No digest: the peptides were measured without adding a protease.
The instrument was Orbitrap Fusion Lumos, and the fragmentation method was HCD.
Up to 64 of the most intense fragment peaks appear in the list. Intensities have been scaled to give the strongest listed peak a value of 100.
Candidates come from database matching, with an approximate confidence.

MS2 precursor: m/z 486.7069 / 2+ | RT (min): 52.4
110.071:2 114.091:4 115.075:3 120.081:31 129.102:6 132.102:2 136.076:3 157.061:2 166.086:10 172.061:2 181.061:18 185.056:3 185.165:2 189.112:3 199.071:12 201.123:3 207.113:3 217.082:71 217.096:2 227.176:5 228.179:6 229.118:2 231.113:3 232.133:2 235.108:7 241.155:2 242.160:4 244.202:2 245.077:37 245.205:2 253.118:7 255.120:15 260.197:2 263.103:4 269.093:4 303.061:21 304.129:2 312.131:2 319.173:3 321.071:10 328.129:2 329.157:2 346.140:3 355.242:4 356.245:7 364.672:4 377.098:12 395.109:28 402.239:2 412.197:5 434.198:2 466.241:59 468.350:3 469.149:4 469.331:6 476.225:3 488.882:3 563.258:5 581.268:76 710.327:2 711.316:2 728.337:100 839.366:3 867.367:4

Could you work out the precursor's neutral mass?
Taking the proton mass 1.00728 off the m/z and then multiplying by 2 gives 971.399 Da.

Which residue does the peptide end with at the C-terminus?
Residue: phenylalanine (F).

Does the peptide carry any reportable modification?
No reportable modification.

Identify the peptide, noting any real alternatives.
DEFDGRSF, 99%

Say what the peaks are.
y1	166.09
y2	253.12
y4	466.24
y5	581.27
y6	728.34
y6++	364.67
b2	245.08
y2-H2O	235.11
y5-H2O	563.26
y6-H2O	710.33
y6-NH3	711.32
y7-H2O	839.37
a2	217.08
int(FD)	263.10
int(DGR)	329.16
int(FDGR)	476.23
imm(F)	120.08

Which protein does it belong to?
Tight junction protein 2 (TJP2, Q9UDY2), residues 144 to 151.

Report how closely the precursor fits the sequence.
theoretical_mz=486.7065; error=+0.8 ppm.